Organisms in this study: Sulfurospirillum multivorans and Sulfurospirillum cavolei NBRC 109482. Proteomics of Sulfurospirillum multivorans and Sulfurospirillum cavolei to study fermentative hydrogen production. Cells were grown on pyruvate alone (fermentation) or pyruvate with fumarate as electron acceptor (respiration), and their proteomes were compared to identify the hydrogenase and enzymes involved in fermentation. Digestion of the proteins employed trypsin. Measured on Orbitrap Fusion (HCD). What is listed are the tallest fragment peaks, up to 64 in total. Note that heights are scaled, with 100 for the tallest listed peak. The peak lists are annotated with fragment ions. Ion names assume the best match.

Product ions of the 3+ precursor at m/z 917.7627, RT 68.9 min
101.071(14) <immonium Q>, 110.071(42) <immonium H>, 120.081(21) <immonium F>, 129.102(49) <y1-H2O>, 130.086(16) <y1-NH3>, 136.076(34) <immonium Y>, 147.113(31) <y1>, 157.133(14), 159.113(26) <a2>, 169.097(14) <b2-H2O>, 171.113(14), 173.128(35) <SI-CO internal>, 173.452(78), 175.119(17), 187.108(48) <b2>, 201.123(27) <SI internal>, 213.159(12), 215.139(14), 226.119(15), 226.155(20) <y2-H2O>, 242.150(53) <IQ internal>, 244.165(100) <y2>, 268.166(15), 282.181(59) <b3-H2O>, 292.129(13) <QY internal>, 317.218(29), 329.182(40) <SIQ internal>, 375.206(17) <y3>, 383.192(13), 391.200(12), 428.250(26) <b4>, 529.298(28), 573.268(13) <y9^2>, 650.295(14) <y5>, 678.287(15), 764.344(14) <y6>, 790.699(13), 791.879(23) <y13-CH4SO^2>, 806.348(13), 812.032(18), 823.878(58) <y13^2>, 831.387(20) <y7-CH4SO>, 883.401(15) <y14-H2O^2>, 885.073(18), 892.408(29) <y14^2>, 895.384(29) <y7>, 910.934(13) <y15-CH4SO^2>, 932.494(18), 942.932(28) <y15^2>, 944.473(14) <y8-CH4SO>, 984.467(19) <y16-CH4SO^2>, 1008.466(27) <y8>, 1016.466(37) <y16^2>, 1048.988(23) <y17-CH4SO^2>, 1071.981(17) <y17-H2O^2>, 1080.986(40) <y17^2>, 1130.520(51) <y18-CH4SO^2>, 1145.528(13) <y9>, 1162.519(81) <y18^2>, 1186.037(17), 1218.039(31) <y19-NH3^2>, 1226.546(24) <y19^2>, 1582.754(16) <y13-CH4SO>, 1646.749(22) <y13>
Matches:
- VSIQYEFTHPFEQHLMNM(+15.99)QMPK, 0.70
- VSIQYEFTHPFEQHLMNMQM(+15.99)PK, 0.30
Protein match: Periplasmic component of nickel/cobalt ECF transporter, NikK (SMUL_1631, A0AA86AMC1)
Location: 36-57
Precursor neutral mass: 2750.266 Da